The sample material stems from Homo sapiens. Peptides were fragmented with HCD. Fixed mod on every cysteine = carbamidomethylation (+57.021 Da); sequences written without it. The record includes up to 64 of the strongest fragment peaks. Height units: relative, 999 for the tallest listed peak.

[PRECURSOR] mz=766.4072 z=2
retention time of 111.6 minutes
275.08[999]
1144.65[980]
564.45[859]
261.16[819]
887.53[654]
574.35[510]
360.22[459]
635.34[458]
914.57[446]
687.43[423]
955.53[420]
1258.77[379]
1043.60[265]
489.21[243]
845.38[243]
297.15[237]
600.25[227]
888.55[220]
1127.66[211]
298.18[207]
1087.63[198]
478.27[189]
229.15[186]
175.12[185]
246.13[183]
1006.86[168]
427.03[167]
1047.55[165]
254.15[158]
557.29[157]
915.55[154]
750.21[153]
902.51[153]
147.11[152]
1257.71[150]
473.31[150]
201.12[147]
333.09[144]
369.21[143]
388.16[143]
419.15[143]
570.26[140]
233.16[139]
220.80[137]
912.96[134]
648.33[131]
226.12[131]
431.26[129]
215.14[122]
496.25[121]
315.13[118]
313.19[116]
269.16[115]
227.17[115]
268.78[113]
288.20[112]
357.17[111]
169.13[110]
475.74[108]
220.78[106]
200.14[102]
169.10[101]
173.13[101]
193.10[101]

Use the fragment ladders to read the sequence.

The uncharged mass of the precursor at m/z 766.4072 (2+) is 1530.800 Da.

Reading the y ions from the C-terminus, with water plus a proton (19.018) as the start:
y1 147.11: +128.09 = K
y2 261.16: +114.05 = N
y3 360.22: +99.06 = V
y4 473.31: +113.09 = L/I
y5 574.35: +101.04 = T
y6 687.43: +113.08 = L/I
y8 914.57: +227.14 = tentatively A + R, or L/I + N, or Q + V, order unknown
y9 1043.60: +129.03 = E
y10 1144.65: +101.05 = T
Step from the last y ion to MH+: 387.16 = a gap (residues unknown)

b ladder, starting at 1.007 for a proton, read from the N-terminus:
b2 275.08: +274.07 = tentatively C(+57.02) + N, order unknown
b3 388.16: +113.08 = L/I
b4 489.21: +101.05 = T
b? 845.38: +356.17 = a gap (residues unknown)

These singly charged ions give only part of the sequence: [274.07 Da]LTE[227.14 Da]LTLVNK. Read L as L or I.

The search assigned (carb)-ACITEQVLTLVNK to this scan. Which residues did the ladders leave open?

- (carb)-AC(cam): calculated 274.074, observed 274.07
- QV: calculated 227.127, observed 227.14
Calculated mass 1530.808 Da; observed 1530.800 Da.

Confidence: high, 90%
Peak annotations:
| m/z | ion |
|---|---|
| 147.11 | y1 |
| 261.16 | y2 |
| 360.22 | y3 |
| 473.31 | y4 |
| 574.35 | y5 |
| 687.43 | y6 |
| 914.57 | y8 |
| 1043.60 | y9 |
| 1144.65 | y10 |
| 275.08 | b2 |
| 388.16 | b3 |
| 489.21 | b4 |
| 845.38 | b7 |
| 600.25 | b5-18 |